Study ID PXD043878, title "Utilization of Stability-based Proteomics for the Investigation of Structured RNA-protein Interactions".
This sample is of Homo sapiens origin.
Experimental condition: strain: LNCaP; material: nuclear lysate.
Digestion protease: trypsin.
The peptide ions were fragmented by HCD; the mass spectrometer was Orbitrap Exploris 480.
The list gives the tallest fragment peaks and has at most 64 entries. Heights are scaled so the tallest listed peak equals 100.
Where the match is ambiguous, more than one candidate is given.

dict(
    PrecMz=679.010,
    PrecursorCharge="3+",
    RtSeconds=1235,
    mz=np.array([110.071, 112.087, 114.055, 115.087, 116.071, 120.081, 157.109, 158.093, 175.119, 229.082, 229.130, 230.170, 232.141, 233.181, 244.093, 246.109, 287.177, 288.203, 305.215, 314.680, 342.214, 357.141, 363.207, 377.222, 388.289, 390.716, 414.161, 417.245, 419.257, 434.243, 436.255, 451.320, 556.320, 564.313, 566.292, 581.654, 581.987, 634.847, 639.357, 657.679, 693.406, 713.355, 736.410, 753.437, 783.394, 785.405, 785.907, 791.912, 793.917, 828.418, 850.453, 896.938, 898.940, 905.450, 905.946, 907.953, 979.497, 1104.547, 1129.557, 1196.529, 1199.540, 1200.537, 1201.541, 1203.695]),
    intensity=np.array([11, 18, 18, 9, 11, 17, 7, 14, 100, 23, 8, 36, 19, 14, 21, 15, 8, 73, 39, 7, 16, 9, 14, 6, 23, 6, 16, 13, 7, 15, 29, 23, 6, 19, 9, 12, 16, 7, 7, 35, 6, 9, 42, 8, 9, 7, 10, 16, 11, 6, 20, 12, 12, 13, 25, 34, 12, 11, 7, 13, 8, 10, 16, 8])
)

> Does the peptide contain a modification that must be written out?
Yes, namely acetylation on the N-terminus, a TMTpro tag on K6 and oxidation on M10.

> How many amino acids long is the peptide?
Its length is 14 residues.

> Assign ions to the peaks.
175.119 -> y1 | 288.203 -> y2 | 417.245 -> y3 | 287.177 -> y4++ | 114.055 -> b1 | 229.082 -> b2 | 357.141 -> b3 | 414.161 -> b4 | 1104.547 -> b7 | 157.109 -> y1-H2O | 158.093 -> y1-NH3 | 556.320 -> y4-NH3 | 753.437 -> y6-CH4SO | 657.679 -> precursor-CH4SO+++ | 112.087 -> imm R-NH3 | 305.215 -> intact tag

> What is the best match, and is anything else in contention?
(ac)-ADQGEK(tmtpro)ENPM(ox)RELR (99%)

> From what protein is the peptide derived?
Isoform 2 of Large ribosomal subunit protein uL5 (RPL11, P62913-2), residues 2 to 15.

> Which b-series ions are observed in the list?
b1, b2, b3, b4 and b7.

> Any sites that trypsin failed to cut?
2, namely after K6 and R11.